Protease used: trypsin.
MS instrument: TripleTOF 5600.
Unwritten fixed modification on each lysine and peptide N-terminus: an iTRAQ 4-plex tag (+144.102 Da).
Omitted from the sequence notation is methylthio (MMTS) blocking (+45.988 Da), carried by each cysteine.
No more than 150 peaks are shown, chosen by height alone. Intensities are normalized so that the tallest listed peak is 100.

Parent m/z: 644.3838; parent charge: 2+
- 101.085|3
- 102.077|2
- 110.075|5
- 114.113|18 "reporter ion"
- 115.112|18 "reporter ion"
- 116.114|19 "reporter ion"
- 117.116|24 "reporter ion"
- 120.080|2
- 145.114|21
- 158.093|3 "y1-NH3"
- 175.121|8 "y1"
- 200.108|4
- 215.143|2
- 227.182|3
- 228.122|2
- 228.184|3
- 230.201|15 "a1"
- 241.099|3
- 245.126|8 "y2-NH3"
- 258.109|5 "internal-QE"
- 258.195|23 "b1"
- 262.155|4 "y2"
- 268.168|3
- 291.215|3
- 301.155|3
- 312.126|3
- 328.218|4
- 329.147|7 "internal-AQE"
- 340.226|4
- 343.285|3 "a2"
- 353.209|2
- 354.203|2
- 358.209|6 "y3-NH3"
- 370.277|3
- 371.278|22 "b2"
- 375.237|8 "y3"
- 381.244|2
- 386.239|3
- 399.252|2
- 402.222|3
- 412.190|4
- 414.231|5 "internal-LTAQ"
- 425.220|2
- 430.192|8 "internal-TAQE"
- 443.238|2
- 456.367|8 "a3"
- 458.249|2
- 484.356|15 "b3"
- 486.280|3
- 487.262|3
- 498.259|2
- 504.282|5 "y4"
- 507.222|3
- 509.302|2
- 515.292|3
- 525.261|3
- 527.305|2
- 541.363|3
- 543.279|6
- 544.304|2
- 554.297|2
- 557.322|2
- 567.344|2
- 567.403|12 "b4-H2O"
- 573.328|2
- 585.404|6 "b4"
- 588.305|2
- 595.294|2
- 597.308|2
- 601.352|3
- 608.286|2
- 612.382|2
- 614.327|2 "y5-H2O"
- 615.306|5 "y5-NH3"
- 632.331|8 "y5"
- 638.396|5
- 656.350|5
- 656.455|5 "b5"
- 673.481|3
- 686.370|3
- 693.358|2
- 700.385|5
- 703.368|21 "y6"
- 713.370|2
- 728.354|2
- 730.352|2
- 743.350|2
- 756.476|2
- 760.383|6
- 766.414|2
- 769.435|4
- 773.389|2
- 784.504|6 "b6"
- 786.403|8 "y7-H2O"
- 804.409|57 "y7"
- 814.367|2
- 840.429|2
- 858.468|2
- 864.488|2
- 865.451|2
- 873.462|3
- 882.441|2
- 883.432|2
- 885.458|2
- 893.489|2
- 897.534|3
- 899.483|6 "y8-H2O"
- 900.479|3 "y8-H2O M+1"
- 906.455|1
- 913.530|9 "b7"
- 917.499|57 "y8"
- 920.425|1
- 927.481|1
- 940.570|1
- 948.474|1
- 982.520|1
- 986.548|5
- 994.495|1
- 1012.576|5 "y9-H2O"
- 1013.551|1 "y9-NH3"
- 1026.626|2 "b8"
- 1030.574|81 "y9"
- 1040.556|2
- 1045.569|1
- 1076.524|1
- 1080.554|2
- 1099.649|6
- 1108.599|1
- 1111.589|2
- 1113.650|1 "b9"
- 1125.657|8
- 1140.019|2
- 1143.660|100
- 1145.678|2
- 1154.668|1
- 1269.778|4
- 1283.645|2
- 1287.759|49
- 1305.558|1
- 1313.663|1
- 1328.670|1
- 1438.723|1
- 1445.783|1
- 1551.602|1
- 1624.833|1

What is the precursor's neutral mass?
1286.753 Da, i.e. (m/z − 1.00728) × 2.

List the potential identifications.
  LLLTAQEISR | 0.99

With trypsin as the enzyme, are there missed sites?
None were missed.